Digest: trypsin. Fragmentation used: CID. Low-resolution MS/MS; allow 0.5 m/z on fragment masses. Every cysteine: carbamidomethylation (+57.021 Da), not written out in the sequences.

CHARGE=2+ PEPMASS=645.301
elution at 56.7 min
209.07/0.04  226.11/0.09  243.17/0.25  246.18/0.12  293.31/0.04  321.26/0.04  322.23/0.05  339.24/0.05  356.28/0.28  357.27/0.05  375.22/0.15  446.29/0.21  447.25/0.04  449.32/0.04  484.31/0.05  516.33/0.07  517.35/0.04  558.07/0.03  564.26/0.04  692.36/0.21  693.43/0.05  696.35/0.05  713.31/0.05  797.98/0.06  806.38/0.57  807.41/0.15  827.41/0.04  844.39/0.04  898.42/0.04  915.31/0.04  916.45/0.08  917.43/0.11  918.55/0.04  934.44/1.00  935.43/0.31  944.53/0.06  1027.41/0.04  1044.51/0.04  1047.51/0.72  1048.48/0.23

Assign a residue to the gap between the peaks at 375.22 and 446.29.
The gap is 71.07, which matches alanine (A), residue mass 71.04.

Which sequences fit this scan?
- NQIQNDMAEAR (99%)

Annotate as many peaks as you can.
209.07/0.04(unassigned)  226.11/0.09(b2-NH3)  243.17/0.25(b2)  246.18/0.12(y2)  293.31/0.04(unassigned)  321.26/0.04(unassigned)  322.23/0.05(unassigned)  339.24/0.05(b3-NH3)  356.28/0.28(b3)  357.27/0.05(unassigned)  375.22/0.15(y3)  446.29/0.21(y4)  447.25/0.04(y4 isotope)  449.32/0.04(unassigned)  484.31/0.05(b4)  516.33/0.07(unassigned)  517.35/0.04(unassigned)  558.07/0.03(unassigned)  564.26/0.04(unassigned)  692.36/0.21(y6)  693.43/0.05(y6 isotope)  696.35/0.05(b6-NH3)  713.31/0.05(b6)  797.98/0.06(unassigned)  806.38/0.57(y7)  807.41/0.15(y7 isotope)  827.41/0.04(b7-NH3)  844.39/0.04(b7)  898.42/0.04(b8-NH3)  915.31/0.04(b8)  916.45/0.08(y8-H2O)  917.43/0.11(y8-NH3)  918.55/0.04(y8-NH3 isotope)  934.44/1.00(y8)  935.43/0.31(y8 isotope)  944.53/0.06(unassigned)  1027.41/0.04(b9-NH3)  1044.51/0.04(b9)  1047.51/0.72(y9)  1048.48/0.23(y9 isotope)

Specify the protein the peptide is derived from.
Riboflavin biosynthesis protein (ribC, Q6MMW6, Bdellovibrio bacteriovorus), residues 295 to 305.

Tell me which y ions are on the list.
y2, y3, y4, y6, y7, y8 and y9.

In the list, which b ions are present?
b2, b3, b4, b6, b7, b8 and b9.